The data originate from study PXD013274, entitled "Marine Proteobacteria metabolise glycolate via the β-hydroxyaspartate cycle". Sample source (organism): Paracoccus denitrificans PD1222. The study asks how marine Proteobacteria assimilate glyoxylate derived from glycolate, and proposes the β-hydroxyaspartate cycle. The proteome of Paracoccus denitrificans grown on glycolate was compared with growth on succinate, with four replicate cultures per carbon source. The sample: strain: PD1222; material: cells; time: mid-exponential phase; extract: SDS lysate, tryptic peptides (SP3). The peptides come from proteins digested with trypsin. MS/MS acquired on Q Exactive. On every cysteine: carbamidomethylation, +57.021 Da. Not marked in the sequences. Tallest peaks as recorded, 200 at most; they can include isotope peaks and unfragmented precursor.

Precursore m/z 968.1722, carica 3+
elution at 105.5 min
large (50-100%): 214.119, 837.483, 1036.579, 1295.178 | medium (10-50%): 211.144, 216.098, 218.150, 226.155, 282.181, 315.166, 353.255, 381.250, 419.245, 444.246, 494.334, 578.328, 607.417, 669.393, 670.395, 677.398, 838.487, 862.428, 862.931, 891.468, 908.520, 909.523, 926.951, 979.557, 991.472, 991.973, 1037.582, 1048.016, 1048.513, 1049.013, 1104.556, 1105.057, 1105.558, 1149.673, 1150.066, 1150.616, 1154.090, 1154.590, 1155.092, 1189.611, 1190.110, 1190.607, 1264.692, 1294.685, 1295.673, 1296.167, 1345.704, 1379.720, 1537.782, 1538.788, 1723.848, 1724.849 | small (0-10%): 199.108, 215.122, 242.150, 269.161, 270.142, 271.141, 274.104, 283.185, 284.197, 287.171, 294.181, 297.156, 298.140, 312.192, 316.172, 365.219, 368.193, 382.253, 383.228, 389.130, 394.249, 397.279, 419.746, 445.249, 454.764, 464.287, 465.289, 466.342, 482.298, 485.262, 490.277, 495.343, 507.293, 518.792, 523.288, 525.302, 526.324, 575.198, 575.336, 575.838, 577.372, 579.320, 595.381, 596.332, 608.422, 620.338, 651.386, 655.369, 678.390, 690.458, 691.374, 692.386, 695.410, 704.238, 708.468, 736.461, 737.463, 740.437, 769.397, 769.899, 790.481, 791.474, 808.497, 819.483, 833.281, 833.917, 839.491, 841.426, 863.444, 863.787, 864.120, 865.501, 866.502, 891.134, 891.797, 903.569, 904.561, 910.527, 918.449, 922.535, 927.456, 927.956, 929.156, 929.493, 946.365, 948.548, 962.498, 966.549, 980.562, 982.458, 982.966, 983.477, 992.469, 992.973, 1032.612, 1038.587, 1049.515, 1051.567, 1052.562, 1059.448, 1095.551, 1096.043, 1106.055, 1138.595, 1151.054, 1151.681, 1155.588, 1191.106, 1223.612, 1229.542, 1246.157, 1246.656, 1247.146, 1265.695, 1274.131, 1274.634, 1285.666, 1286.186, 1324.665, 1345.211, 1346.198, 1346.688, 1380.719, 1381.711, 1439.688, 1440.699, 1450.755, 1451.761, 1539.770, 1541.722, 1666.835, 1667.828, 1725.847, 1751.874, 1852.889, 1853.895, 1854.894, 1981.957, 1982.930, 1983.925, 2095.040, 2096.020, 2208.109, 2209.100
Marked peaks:
  837.483 y8
  214.119 b2
  1036.579 y11
  1295.178 y26^2 13C
  669.393 y6
  1294.685 y26^2
  838.487 y8 13C
  1105.057 y22^2 13C
  444.246 y4
  315.166 b3
  1295.673 y26^2 13C2
  908.520 y9
  1104.556 y22^2
  282.181 internal PIA
  1048.513 y21^2 13C
  1037.582 y11 13C
  381.250 internal PIAV
  1190.110 y24^2 13C
  1048.016 y21^2
  1189.611 y24^2
  1154.590 y23^2 13C
  1149.673 y12
  1154.090 y23^2
  494.334 internal PIAVL
  1105.558 y22^2 13C2
  991.973 y20^2 13C
  991.472 y20^2
  1190.607 y24^2 13C2
  578.328 b6-18
  218.150 y2
  909.523 y9 13C
  1264.692 y13
  226.155 internal PK
  1537.782 y16
  216.098 internal NT
  419.245 y8^2
  862.428 y18^2
  1723.848 y18
  1379.720 y14
  1296.167 y26^2 13C3
  677.398 b7-18
  1345.704 y27^2 13C
  1049.013 y21^2 13C2
  607.417 internal PIAVLL
  211.144 internal PI
  1724.849 y18 13C
  926.951 y19^2
  979.557 y10
  1538.788 y16 13C
  670.395 y6 13C
  1155.092 y23^2 13C2
  862.931 y18^2 13C
  927.456 y19^2 13C
  1450.755 y15
  1380.719 y14 13C
  1246.656 y25^2 13C
  1346.198 y27^2 13C2
  383.228 internal TPIA
  1345.211 y27^2
  1265.695 y13 13C
  294.181 internal TPI-18
  839.491 y8 13C2
  298.140 b3-17
  992.469 y20^2 13C2
  1246.157 y25^2
  454.764 y9^2
  1852.889 y19
  1853.895 y19 13C
  284.197 internal IAV
  389.130 internal SADD
  445.249 y4 13C
  507.293 b5-18
  1451.761 precursor^2
  740.437 y7
  1038.587 y11 13C2
  215.122 b2 13C
  790.481 b8-18
  1191.106 y24^2 13C3
  518.792 y11^2
  575.336 y12^2
  695.410 b7
  791.474 b8-17
  242.150 internal IGA
  1725.847 y18 13C2
  1106.055 y22^2 13C3
  419.746 y8^2 13C
  980.562 y10 13C
  297.156 b3-18
  903.569 b9-18
  316.172 b3 13C
  312.192 internal TPI
  769.397 y16^2
  982.458 y20-18^2
  382.253 internal PIAV 13C
  1049.515 y21^2 13C3
  620.338 internal PAPKPE
  769.899 y16^2 13C
  1285.666 y26-18^2
  274.104 internal GES
  808.497 b8
  982.966 y20-18^2 13C
  1666.835 y17
  2208.109 y22
  927.956 y19^2 13C2
  608.422 internal PIAVLL 13C
  1667.828 y17 13C
  283.185 internal PIA 13C
  1155.588 y23^2 13C3
  525.302 b5
  485.262 internal LLEE
  651.386 y6-18
  397.279 internal IAVL
  1032.612 b10-18
  287.171 a3
  575.838 y12^2 13C
  1854.894 y19 13C2
  1381.711 y14 13C2
  1095.551 y22-18^2
  833.917 y17^2
  992.973 y20^2 13C3
  2209.100 y22 13C
  910.527 y9 13C2
  199.108 internal TP
  962.498 precursor-17^3
  523.288 internal PKPEA
Putative peptide: VNTPIAVLLEEGESADDIGAAPAPKPEAK
Conf.: confident, 99%
Modified residues: none | Formula: C127H208N32O45 | Calculated monoisotopic mass: 2901.4971 Da | Error: -0.8 ppm | Explained intensity: 81% | Bonds covered: 24 of 28 | Measured neutral mass: 2901.495 Da | Residues whose order the peaks leave open: V1-N2, P24-K25, P26-E27, A28-K29